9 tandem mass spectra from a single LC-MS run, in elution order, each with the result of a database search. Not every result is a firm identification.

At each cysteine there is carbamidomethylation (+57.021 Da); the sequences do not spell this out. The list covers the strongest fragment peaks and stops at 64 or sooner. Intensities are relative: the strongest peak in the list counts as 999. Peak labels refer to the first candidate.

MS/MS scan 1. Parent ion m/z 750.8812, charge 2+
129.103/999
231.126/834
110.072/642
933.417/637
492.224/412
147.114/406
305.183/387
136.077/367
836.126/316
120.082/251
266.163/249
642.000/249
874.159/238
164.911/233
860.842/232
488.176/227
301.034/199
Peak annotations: 147.114: y1, 492.224: y4, 933.417: y8, 266.163: b2, 129.103: y1-H2O, 110.072: imm H
Peptide: KHTSLPSAWGCQK via the M+1 peak
ID confidence: 85%
Modifications: only the fixed ones | Elemental formula: C65H102N20O19S | Intensity explained: 49% | Source protein: Uncharacterized protein (KsCSTR_28180, Q1Q0T5) | Observed mass: 1499.748 Da (M+1 peak)

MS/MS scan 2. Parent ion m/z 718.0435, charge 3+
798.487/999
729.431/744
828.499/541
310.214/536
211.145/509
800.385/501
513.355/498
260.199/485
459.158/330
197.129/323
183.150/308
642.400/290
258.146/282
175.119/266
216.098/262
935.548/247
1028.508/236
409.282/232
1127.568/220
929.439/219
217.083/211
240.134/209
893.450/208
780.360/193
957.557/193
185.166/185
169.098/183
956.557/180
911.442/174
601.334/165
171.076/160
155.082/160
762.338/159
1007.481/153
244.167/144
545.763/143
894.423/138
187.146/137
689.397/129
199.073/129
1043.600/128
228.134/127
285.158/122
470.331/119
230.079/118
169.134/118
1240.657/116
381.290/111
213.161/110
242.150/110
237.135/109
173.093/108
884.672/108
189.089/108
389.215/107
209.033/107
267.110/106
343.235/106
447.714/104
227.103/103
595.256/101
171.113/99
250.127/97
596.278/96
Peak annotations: 513.355: y4, 642.400: y5, 729.431: y6, 828.499: y7, 956.557: y8, 1043.600: y9, 211.145: b2, 780.360: b7, 893.450: b8, 1007.481: b9, 1240.657: y11-H2O, 762.338: b7-H2O, 545.763: b10-H2O^2, 183.150: a2, 957.557: y8 iso1
Peptide: IPEHDSTINTSQVSEPLRK via the M+1 peak
ID confidence: 99%
Modifications: none | Elemental formula: C91H151N27O33 | Intensity explained: 31% | Source protein: Putative serine protease Do (KsCSTR_25590, Q1Q724) | Observed mass: 2151.109 Da (M+1 peak)

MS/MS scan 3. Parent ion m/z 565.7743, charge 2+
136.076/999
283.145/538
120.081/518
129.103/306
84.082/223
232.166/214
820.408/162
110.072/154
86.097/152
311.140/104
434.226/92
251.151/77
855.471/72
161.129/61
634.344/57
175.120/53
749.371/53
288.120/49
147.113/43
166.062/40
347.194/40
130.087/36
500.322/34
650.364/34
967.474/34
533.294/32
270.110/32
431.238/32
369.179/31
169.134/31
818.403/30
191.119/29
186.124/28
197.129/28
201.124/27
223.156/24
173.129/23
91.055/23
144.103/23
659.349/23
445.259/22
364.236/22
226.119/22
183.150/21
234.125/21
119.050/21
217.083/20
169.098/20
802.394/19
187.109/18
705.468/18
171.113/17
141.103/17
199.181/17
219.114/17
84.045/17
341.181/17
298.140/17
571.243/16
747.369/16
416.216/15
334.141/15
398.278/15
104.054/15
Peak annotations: -
Peptide: unknown
Observed mass: 1129.534 Da

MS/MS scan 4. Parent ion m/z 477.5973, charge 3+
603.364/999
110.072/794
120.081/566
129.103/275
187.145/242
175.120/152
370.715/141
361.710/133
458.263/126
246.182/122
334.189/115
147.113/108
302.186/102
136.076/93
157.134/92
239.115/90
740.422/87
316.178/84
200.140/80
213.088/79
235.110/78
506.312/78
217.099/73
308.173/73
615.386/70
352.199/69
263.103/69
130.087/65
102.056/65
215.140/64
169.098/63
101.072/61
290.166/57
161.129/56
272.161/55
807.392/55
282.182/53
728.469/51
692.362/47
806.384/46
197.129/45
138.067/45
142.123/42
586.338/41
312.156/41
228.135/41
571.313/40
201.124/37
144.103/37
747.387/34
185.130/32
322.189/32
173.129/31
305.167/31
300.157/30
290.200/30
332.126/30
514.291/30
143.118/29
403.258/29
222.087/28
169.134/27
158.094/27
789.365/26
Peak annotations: 147.113: y1, 290.166: y2, 403.258: y3, 747.387: y6, 185.130: b2, 571.313: b5, 129.103: y1-H2O, 130.087: y1-NH3, 272.161: y2-H2O, 514.291: y4-NH3, 334.189: b6-NH3^2, 157.134: a2, 101.072: imm Q, 102.056: imm E
Peptide: ALKEELSEQLE[Methyl]K
ID confidence: 40%
Observed mass: 1429.770 Da

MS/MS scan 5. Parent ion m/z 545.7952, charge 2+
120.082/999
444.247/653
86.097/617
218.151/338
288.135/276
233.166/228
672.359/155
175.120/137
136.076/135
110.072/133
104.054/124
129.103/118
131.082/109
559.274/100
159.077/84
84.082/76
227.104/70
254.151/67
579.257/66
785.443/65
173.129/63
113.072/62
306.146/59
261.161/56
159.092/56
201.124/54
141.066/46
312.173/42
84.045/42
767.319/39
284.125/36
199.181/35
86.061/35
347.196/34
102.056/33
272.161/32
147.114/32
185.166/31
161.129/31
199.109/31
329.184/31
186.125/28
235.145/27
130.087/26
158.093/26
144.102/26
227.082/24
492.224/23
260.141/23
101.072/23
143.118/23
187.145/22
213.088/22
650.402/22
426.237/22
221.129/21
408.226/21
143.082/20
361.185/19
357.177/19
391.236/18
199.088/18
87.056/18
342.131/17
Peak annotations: 147.114: y1, 347.196: y3, 444.247: y4, 559.274: y5, 672.359: y6, 785.443: y7, 159.077: b2, 306.146: b3, 129.103: y1-H2O, 130.087: y1-NH3, 186.125: y2-H2O, 329.184: y3-H2O, 426.237: y4-H2O, 141.066: b2-H2O, 288.135: b3-H2O, 131.082: a2, 213.088: int DP, 233.166: int FI-CO, 261.161: int FI, 84.082: imm K-NH3, 86.097: imm L/I, 120.082: imm F
Peptide: GTFIIDPE[Methyl]GK
ID confidence: 45%
Runners-up: GTFIIDPEGK[Methyl] [30%]
The fragments leave the site open.
Observed mass: 1089.576 Da

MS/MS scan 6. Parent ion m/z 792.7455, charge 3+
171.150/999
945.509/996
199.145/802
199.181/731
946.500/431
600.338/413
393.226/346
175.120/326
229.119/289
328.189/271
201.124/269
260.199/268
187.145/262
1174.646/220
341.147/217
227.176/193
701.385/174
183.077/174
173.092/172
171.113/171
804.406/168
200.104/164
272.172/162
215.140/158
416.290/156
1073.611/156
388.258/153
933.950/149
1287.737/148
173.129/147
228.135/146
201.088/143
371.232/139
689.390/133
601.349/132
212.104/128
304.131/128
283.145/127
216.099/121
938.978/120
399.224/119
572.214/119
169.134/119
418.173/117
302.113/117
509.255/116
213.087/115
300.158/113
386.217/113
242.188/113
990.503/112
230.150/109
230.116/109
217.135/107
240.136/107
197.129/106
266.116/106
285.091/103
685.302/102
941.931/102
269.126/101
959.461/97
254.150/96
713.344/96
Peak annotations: 260.199: y2, 388.258: y3, 600.338: y5, 701.385: y6, 945.509: y8, 1073.611: y9, 1174.646: y10, 1287.737: y11, 938.978: y18^2, 199.145: b2, 328.189: b3, 399.224: b4, 242.188: y2-H2O, 371.232: y3-NH3, 171.150: a2, 212.104: int ATG-H2O, 216.099: int SGA, 230.116: int ATG, 300.158: int VEA, 341.147: int PDQ
Peptide: VVEATGSGAN[Ammonia-loss]GYITKPFTPDQLK
ID confidence: 65%
Observed mass: 2375.215 Da

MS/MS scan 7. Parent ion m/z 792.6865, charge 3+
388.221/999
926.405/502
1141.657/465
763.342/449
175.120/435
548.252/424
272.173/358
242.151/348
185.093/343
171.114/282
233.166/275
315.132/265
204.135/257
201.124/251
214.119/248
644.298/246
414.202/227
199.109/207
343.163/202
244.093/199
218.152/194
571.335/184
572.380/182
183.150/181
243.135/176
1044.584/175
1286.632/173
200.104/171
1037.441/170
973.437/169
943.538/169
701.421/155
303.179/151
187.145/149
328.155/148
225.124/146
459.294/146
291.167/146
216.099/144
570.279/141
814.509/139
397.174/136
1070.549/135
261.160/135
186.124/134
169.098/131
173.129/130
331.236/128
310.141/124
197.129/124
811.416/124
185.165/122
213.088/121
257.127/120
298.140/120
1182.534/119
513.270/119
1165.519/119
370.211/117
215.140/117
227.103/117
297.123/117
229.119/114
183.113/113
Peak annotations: 204.135: y2, 291.167: y3, 388.221: y4, 548.252: y5, 763.342: y7, 926.405: y8, 1182.534: y10, 242.151: b2, 414.202: b4, 186.124: y2-H2O, 370.211: y4-H2O, 1037.441: y9-NH3, 1165.519: y10-NH3, 225.124: b2-NH3, 397.174: b4-NH3, 973.437: b9-H2O
Peptide: IQN[Deamidated]GEEFATMAQQYSQCPSGK via the M+1 peak
ID confidence: 85%
Modifications: deamidation on N3 | Elemental formula: C99H151N27O37S2 | Intensity explained: 34% | Source protein: Peptidyl-prolyl cis-trans isomerase C (Rotamase C) (ppiC, Q1Q6H8) | Observed mass: 2375.038 Da (M+1 peak)

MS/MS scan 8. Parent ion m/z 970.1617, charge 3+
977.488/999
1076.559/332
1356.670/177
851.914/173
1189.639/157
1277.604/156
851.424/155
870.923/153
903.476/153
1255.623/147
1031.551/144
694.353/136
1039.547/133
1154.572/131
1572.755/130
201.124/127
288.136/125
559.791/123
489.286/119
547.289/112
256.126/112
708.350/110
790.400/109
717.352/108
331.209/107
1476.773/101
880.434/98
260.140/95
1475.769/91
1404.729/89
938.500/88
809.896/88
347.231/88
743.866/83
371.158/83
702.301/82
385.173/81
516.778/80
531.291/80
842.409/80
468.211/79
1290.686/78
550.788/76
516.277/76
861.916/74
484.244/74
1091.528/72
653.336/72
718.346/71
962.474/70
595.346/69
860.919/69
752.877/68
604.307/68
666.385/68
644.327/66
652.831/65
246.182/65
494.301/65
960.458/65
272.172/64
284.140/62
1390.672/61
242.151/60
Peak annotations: 331.209: y3, 531.291: y5, 694.353: y6, 880.434: y7, 977.488: y8, 1076.559: y9, 1189.639: y10, 1290.686: y11, 1404.729: y12, 1475.769: y13, 653.336: b6, 790.400: b7, 903.476: b8, 1031.551: b9, 516.277: b9^2, 559.791: b10^2, 652.831: b11^2, 717.352: b12^2, 752.877: b13^2, 809.896: b14^2, 960.458: y8-NH3, 550.788: b10-H2O^2, 708.350: b12-H2O^2, 743.866: b13-H2O^2, 851.914: b15-NH3^2, 201.124: a2, 242.151: int LQ, 284.140: int PW, 516.778: b9^2 iso1, 1476.773: y13 iso1
Peptide: EVGRPNHLQSWEANTIVPWYAEAAR[Methyl]
ID confidence: 55%
Runners-up: EVGRPNHIQSWEANTIVPWYAEAAR[Methyl] [20%]; EVGRPNHLQSWEANTIVPWYAE[Methyl]AAR [15%]
Observed mass: 2907.463 Da

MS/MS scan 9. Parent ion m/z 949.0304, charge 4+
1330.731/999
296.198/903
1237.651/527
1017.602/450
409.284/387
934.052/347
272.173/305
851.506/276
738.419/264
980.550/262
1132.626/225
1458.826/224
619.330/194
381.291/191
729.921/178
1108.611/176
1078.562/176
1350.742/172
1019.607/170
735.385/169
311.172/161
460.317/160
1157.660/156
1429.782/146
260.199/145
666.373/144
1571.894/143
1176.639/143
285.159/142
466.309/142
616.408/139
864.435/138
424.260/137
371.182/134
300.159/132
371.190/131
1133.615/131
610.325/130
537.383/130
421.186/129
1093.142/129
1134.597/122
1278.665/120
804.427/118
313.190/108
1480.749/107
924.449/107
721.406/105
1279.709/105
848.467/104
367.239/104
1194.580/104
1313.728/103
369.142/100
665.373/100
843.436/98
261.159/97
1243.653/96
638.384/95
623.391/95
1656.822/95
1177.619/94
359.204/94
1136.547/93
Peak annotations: 260.199: y2, 460.317: y4, 616.408: y6, 1017.602: y11, 1132.626: y12, 1330.731: y14, 1458.826: y15, 729.921: y15^2, 934.052: y19^2, 623.391: b6, 738.419: b7, 851.506: b8, 980.550: b9, 1108.611: b10, 1237.651: b11, 619.330: b11^2, 1350.742: b12, 804.427: b14^2, 721.406: y15-NH3^2, 610.325: b11-H2O^2, 296.198: int PVV, 300.159: int LAD, 311.172: int PVN, 367.239: int GLPV, 409.284: int LPVV, 424.260: int PVNL, 537.383: int PVVIK
Peptide: KPVNLADIEQEIQEFGLPVVIKPTN[Deamidated]GGSSIGVSIIK via the M+2 peak
ID confidence: 90%
Modifications: deamidation on N25 | Elemental formula: C171H284N42O54 | Intensity explained: 60% | Source protein: D-alanine--D-alanine ligase (ddlA, Q1Q6C5) | Observed mass: 3792.092 Da (M+2 peak)

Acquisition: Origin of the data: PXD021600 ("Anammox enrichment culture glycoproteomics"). The study's record names Candidatus Kuenenia stuttgartensis and Candidatus Brocadia sapporoensis. Conditions of this sample: material: enrichment culture biomass. The proteins underwent trypsin digestion. Acquisition details: instrument Q Exactive, fragmentation HCD.